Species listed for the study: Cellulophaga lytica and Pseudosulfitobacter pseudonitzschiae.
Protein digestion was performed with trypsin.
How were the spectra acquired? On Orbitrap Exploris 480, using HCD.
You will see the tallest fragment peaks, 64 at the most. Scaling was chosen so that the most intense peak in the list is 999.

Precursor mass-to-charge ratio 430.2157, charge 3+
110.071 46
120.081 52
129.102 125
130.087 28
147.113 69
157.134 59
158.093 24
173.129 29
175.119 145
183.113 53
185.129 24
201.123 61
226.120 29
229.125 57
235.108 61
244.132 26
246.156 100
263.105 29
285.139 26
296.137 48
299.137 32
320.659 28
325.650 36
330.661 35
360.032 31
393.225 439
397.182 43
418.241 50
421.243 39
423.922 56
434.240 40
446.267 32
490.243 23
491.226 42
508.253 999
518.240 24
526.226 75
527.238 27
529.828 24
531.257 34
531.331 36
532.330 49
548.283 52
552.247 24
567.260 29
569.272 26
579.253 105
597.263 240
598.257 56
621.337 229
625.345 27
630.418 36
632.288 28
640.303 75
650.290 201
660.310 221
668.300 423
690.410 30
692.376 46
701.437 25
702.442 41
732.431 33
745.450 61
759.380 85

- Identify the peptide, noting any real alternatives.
  TGHTEAAIDFAR
How sure: 0.99

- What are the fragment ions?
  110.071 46 imm(H)
120.081 52 imm(F)
129.102 125 n/a
130.087 28 n/a
147.113 69 n/a
157.134 59 AI-CO internal
158.093 24 y1-NH3
173.129 29 n/a
175.119 145 y1
183.113 53 n/a
185.129 24 AI internal
201.123 61 n/a
226.120 29 n/a
229.125 57 n/a
235.108 61 DF-CO internal
244.132 26 n/a
246.156 100 y2
263.105 29 DF internal
285.139 26 n/a
296.137 48 b3
299.137 32 b6 2+
320.659 28 n/a
325.650 36 b7-H2O 2+
330.661 35 n/a
360.032 31 n/a
393.225 439 y3
397.182 43 b4
418.241 50 n/a
421.243 39 n/a
423.922 56 n/a
434.240 40 n/a
446.267 32 n/a
490.243 23 y4-H2O
491.226 42 y4-NH3
508.253 999 y4
518.240 24 n/a
526.226 75 b5
527.238 27 n/a
529.828 24 n/a
531.257 34 n/a
531.331 36 n/a
532.330 49 n/a
548.283 52 n/a
552.247 24 n/a
567.260 29 n/a
569.272 26 a6
579.253 105 b6-H2O
597.263 240 b6
598.257 56 n/a
621.337 229 y5
625.345 27 n/a
630.418 36 n/a
632.288 28 n/a
640.303 75 a7
650.290 201 b7-H2O
660.310 221 n/a
668.300 423 b7
690.410 30 n/a
692.376 46 y6
701.437 25 n/a
702.442 41 n/a
732.431 33 n/a
745.450 61 n/a
759.380 85 n/a

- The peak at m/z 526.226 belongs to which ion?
  The ion b5 gives the peak at m/z 526.226; it corresponds to the first 5 residues (TGHTE), charge 1+.

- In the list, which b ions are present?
  b3, b4, b5, b6 and b7.